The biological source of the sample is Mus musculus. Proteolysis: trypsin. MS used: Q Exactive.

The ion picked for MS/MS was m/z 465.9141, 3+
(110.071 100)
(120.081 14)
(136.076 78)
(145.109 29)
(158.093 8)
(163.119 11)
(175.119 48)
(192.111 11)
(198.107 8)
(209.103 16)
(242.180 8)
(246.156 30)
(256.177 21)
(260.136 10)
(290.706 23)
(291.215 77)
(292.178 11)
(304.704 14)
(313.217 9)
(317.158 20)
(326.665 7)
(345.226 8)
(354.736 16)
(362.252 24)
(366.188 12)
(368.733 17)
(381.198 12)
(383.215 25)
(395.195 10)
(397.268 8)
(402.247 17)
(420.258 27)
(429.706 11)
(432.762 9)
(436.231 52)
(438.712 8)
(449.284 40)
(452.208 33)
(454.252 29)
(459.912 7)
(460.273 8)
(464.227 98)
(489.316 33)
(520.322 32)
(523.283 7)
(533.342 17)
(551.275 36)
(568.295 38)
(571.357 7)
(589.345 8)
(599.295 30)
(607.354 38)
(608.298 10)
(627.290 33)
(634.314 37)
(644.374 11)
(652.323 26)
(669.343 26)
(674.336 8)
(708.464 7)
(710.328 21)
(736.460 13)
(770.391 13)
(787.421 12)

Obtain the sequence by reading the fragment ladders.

In neutral form, the 3+ precursor at m/z 465.9141 has a mass of 1394.720 Da.

From the C-terminus, the y series, with water plus one proton (19.018) as its origin:
y1 291.215: +272.197 = K(+144.10)
y2 362.252: +71.037 = A
y3 449.284: +87.032 = S
y4 520.322: +71.038 = A
y5 607.354: +87.032 = S
From the end of the y ladder to the whole peptide (MH+): 788.37 = a gap that this step does not resolve

Starting from a proton (1.007), the b series reads from the N-terminus:
b1 292.178: +291.171 = F with the terminal +144.10
b2 452.208: +160.030 = C(+57.02)
b3 551.275: +99.067 = V
b4 652.323: +101.048 = T

Across the two ladders, b 652.323 to the complement of y 607.354: 137.06 = H

The spectrum matches [iTRAQ4plex]-FC[Carbamidomethyl]VTHSASAK[iTRAQ4plex], whose calculated mass is 1394.722 Da.

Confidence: 0.99
Marked peaks:
imm(H)	110.071
imm(F)	120.081
intact tag	145.109
y1	291.215
b1	292.178
y2-NH3	345.226
y2	362.252
b5++	395.195
b6-H2O++	429.706
b6++	438.712
y3	449.284
b2	452.208
precursor-H2O+++	459.912
y4	520.322
a3	523.283
b3	551.275
y5-H2O	589.345
y5	607.354
b4-H2O	634.314
b4	652.323